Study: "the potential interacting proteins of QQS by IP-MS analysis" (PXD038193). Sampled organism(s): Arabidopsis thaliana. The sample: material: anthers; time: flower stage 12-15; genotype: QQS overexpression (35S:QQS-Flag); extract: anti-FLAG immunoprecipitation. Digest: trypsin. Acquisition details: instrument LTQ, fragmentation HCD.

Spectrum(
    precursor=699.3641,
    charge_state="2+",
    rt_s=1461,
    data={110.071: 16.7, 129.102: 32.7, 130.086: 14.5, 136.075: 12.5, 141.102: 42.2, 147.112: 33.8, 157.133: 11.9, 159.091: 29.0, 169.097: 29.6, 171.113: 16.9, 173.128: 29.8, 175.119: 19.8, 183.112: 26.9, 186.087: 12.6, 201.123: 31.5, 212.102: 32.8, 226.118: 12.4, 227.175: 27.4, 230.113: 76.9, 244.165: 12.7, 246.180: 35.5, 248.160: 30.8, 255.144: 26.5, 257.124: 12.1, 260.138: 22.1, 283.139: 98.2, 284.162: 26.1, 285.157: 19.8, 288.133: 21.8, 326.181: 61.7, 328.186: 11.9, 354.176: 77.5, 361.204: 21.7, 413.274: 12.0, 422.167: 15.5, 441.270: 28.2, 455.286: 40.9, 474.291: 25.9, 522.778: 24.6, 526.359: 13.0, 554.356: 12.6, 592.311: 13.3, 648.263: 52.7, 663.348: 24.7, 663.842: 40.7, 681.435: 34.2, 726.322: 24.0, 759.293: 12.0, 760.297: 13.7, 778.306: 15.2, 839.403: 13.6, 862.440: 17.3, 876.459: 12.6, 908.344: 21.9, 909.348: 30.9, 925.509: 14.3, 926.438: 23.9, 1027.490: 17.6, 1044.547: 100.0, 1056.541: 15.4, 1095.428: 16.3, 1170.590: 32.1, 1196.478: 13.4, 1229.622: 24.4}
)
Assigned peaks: 147.112 = y1+ +K, 248.160 = y2+ +T, 592.311 = y5+ +C(cam)AI, 663.348 = y6+ +A, 876.459 = y8+ +NV, 1044.547 = y10+ +PA, 522.778 = y10++, 1229.622 = y13+ +GGA, 663.842 = y14++ +P, 169.097 = b2+ +AP, 226.118 = b3+ +G, 283.139 = b4+ +G, 354.176 = b5+ +A, 129.102 = y1-H2O+, 130.086 = y1-NH3+, 141.102 = a2+, 255.144 = a4+, 326.181 = a5+, 186.087 = int GGA, 212.102 = int PGG, 285.157 = int ANV
Likeliest peptide: APGGAPANVAC(cam)AITK (confidence 99%)
Mods: carbamidomethylation on C11; Molecular formula: C59H100N18O19S; Precursor mass error: +0.3 ppm; Share of listed intensity explained: 44%; Backbone bonds with an ion: 10 of 14; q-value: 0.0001; Order not shown by the fragments: P6-A7, N8-V9, C11-I13